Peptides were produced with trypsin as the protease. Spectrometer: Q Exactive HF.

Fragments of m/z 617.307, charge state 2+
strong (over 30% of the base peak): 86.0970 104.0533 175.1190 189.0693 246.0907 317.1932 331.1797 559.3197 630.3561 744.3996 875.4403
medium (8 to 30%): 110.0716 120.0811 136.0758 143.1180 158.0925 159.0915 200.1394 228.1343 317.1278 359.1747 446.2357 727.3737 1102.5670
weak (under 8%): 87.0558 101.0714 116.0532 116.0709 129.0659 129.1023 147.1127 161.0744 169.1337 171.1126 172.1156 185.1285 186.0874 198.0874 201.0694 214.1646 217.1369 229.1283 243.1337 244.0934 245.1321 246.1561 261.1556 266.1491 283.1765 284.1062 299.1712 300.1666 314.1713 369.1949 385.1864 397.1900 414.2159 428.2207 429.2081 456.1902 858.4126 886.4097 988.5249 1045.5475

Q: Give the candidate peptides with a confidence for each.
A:
1) MGGLMNALEAAR: 0.99

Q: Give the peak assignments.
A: 86.10 immonium L/I | 87.06 immonium N | 104.05 immonium M | 143.12 internal-GL-CO | 158.09 y1-NH3 | 161.07 a2 | 171.11 internal-GL | 175.12 y1 | 185.13 internal-AL | 186.09 internal-NA | 189.07 b2 | 217.14 internal-LM-CO | 228.13 internal-GGL | 229.13 y2-NH3 | 243.13 internal-LE | 245.13 internal-LM | 246.09 b3 | 246.16 y2 | 299.17 internal-NAL | 300.17 y3-NH3 | 314.17 internal-ALE | 317.13 internal-MNA | 317.19 y3 | 331.18 a4 | 359.17 b4 | 428.22 y4-H2O | 429.21 y4-NH3 | 446.24 y4 | 559.32 y5 | 630.36 y6 | 727.37 y7-NH3 | 744.40 y7 | 858.41 y8-NH3 | 875.44 y8 | 988.52 y9 | 1045.55 y10 | 1102.57 y11